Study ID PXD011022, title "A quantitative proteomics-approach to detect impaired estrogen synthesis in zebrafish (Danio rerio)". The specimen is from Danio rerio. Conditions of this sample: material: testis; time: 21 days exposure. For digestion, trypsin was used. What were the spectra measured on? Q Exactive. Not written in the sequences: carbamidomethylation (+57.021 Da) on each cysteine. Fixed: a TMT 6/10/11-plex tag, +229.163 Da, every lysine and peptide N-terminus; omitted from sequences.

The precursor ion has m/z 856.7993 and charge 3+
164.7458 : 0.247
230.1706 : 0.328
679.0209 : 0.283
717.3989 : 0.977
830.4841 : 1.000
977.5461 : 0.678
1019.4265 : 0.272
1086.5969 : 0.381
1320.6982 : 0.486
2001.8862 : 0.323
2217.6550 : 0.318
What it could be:
  ISGETIFVTAPHDATAGIIGVNR: low, 60%
Peak identities: cleaved tag = 230.1706, b5 = 717.3989, b6 = 830.4841, b7 = 977.5461, y11 = 1086.5969, y13 = 1320.6982